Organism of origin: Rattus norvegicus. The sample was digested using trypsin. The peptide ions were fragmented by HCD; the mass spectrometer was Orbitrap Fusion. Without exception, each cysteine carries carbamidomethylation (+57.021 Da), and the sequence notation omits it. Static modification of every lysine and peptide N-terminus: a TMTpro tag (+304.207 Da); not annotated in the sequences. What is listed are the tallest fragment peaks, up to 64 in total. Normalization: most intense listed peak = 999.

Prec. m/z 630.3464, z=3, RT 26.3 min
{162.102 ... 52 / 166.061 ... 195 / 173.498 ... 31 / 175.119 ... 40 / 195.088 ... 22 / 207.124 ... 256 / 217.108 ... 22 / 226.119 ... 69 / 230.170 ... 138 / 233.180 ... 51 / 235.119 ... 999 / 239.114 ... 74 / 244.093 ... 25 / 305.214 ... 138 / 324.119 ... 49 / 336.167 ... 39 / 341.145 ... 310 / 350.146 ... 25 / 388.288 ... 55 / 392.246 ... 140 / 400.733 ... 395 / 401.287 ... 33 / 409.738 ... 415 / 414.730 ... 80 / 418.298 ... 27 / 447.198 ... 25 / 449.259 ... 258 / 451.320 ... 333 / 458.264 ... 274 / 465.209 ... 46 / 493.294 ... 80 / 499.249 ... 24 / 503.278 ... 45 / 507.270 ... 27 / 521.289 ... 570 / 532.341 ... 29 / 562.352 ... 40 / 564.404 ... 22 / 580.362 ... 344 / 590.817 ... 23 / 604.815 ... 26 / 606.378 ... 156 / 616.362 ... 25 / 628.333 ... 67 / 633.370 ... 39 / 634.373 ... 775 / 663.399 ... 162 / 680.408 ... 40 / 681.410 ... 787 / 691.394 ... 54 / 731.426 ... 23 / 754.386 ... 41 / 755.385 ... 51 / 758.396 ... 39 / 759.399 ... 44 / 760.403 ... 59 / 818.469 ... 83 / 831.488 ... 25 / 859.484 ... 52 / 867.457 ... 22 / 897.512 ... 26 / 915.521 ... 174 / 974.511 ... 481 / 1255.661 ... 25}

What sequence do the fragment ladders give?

The precursor ion (m/z 630.3464, charge 3+) has a neutral mass of 1888.017 Da.

y series, C-terminal end first, starting from the mass of water plus a proton (19.018):
y1 451.320: +432.302 = K(+304.21)
y2 580.362: +129.042 = E
y3 681.410: +101.048 = T
y4 818.469: +137.059 = H
y5 915.521: +97.052 = P
y? 1255.661: +340.140 = residues not identified by this step
Intact peptide (MH+) less the final y ion: 633.36 = residues not identified by this step

b ions in order from the N-terminus, measured from a proton (1.007):
b1 392.246: +391.239 = S with the terminal +304.21
b2 521.289: +129.043 = E
b3 634.373: +113.084 = L/I
b4 731.426: +97.053 = P
b5 859.484: +128.058 = Q
b6 974.511: +115.027 = D

The spectrum matches SELPQDPHTEK, whose calculated mass is 1888.019 Da. The mass differences alone cannot distinguish L from I.

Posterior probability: 0.99
Interpreted peaks: 207.124 is internal-PH-CO | 226.119 is internal-PQ | 235.119 is internal-PH | 239.114 is internal-HT | 244.093 is internal-QD | 305.214 is intact tag | 336.167 is internal-PHT | 341.145 is internal-PQD | 350.146 is internal-DPH | 392.246 is b1 | 400.733 is y4-H2O 2+ | 409.738 is y4 2+ | 449.259 is y5-H2O 2+ | 451.320 is y1 | 458.264 is y5 2+ | 465.209 is internal-PHTE | 493.294 is a2 | 503.278 is b2-H2O | 507.270 is y6-NH3 2+ | 521.289 is b2 | 562.352 is y2-H2O | 580.362 is y2 | 604.815 is b8 2+ | 606.378 is a3 | 616.362 is b3-H2O | 628.333 is y8 2+ | 634.373 is b3 | 663.399 is y3-H2O | 681.410 is y3 | 731.426 is b4 | 818.469 is y4 | 831.488 is a5 | 859.484 is b5 | 897.512 is y5-H2O | 915.521 is y5 | 974.511 is b6 | 1255.661 is y8